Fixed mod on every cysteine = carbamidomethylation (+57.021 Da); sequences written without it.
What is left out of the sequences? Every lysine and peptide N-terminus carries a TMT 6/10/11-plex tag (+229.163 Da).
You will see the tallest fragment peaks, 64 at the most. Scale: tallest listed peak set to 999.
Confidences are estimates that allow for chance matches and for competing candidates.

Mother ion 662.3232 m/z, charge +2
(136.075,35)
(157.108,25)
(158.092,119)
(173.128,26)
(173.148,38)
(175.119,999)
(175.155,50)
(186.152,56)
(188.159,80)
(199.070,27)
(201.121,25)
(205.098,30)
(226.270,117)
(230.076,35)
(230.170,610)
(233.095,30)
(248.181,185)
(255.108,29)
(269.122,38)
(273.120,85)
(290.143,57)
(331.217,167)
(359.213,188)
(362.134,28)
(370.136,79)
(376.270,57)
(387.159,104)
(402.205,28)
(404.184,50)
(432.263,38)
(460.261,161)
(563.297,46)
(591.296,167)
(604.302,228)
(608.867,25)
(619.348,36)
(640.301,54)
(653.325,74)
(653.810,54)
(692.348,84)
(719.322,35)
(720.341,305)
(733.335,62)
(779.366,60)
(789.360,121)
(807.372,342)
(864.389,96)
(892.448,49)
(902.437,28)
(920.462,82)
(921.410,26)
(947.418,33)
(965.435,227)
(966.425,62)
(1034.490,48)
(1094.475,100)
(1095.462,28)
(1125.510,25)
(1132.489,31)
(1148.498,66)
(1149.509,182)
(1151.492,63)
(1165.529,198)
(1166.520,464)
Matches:
  ETMQ(deam)SLNDR | near certain, 99%
Modified residues: deamidation on Q4 | Calculated mass: 1322.6339 Da | Precursor mass error: -1.6 ppm | Bonds covered: 8 of 8 | Neutral mass: 1322.632 Da | Order not shown by the fragments: none
Assigned peaks: {"157.108": "y(1)-H2O", "158.092": "y(1)-NH3", "173.128": "int(SL-CO)", "175.119": "y(1)", "201.121": "int(SL)", "205.098": "int(TM-CO)", "230.076": "int(ND)", "230.170": "cleaved tag", "233.095": "int(TM)", "273.120": "y(2)-NH3", "290.143": "y(2)", "331.217": "a(1)", "359.213": "b(1)", "362.134": "int(TMQ(deam))", "387.159": "y(3)-NH3", "404.184": "y(3)", "432.263": "a(2)", "460.261": "b(2)", "563.297": "a(3)", "591.296": "b(3)", "604.302": "y(5)", "653.325": "parent-H2O++", "653.810": "parent-NH3++", "692.348": "a(4)", "720.341": "b(4)", "733.335": "y(6)", "789.360": "b(5)-H2O", "807.372": "b(5)", "864.389": "y(7)", "902.437": "b(6)-H2O", "920.462": "b(6)", "947.418": "y(8)-H2O", "965.435": "y(8)", "1034.490": "b(7)", "1132.489": "b(8)-NH3", "1149.509": "b(8)"}

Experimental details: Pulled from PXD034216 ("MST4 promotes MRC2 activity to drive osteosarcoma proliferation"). Taxon: Homo sapiens. Recorded for this sample: strain: SaOS-2; material: osteosarcoma cells; tmt mix: MST4 overexpression and empty vector control, three replicates each. Proteins were cut into peptides with trypsin. Spectra were acquired by HCD fragmentation; the instrument was Orbitrap Fusion.